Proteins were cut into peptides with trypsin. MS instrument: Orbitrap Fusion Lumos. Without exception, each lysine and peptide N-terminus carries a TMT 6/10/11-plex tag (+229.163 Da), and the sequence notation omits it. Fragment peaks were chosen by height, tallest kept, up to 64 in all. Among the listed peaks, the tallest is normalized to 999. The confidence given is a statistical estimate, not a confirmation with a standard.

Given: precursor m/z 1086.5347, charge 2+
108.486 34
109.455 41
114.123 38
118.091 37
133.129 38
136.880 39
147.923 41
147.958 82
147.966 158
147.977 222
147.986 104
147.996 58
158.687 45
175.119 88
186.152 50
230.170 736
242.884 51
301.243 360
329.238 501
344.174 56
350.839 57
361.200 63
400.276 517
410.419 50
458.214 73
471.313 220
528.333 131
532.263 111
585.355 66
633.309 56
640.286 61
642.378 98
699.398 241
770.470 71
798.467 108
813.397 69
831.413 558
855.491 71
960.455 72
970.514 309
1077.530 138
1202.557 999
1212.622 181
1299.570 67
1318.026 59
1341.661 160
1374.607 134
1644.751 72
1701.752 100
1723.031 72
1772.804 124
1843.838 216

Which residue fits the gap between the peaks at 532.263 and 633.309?
The gap comes to 101.046. The residue that fits is threonine (T), residue mass 101.048.

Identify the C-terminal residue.
R = arginine.

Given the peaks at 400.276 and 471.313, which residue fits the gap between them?
Gap: 71.037 | Match: alanine (A) | Residue mass: 71.037

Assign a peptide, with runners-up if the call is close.
VAAGGGGVGDGGQEPTTGNWR
Conf.: firm, 99%

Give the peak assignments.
{"y1": 175.12, "y2": 361.20, "y4": 532.26, "y5": 633.31, "y7": 831.41, "y8": 960.46, "y11": 1202.56, "y13": 1374.61, "y17": 1644.75, "y18": 1701.75, "y19": 1772.80, "y20": 1843.84, "b1": 329.24, "b2": 400.28, "b3": 471.31, "b4": 528.33, "b5": 585.36, "b6": 642.38, "b7": 699.40, "b8": 798.47, "b9": 855.49, "b10": 970.51, "b13": 1212.62, "b14": 1341.66, "y2-17": 344.17, "y3-17": 458.21, "y7-18": 813.40, "y12-18": 1299.57, "a1": 301.24, "a8": 770.47, "precursor-18^2+": 1077.53, "cleaved tag": 230.17}

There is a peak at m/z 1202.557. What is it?
m/z 1202.557 is assigned as y11, that is, the last 11 residues (GGQEPTTGNWR), charge 1+.

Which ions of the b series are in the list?
b1, b2, b3, b4, b5, b6, b7, b8, b9, b10, b13 and b14.